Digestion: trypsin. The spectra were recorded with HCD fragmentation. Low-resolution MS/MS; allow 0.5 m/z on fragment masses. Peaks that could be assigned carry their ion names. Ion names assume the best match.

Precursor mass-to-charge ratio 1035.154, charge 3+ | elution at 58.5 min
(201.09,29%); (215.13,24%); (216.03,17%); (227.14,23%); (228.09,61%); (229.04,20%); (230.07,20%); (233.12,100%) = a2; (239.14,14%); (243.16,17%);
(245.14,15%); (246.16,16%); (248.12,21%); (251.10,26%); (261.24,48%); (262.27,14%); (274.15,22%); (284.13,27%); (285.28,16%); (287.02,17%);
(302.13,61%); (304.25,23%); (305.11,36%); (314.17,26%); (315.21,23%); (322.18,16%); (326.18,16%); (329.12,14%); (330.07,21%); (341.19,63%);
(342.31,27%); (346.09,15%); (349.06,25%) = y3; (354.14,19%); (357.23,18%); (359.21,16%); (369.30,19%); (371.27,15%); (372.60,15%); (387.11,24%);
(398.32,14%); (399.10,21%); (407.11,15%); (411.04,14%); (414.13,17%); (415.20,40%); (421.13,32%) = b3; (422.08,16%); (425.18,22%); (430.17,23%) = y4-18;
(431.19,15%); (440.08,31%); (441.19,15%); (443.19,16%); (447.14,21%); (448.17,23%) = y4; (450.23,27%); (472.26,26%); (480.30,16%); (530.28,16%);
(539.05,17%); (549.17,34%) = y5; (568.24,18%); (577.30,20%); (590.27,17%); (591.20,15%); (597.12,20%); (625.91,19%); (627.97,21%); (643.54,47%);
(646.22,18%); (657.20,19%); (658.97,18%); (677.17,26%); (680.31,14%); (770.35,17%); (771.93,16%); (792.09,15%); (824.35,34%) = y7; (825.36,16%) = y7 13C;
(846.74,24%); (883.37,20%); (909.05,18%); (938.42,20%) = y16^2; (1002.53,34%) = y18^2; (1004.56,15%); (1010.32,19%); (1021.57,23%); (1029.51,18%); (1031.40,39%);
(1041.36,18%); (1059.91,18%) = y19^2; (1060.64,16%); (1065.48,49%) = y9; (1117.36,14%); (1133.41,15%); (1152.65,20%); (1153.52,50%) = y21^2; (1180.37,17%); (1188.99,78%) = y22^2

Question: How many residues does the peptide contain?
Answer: Residue count: 28.

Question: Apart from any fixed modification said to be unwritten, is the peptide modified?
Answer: Yes, specifically carbamidomethylation on C3.

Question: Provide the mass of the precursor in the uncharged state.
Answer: 3102.440 Da = 3 × (m/z − 1.00728).

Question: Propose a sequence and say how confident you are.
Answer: FLC(+57.02)SGYAADDGAALHFINDQLFQTVSSR
Posterior probability: 90%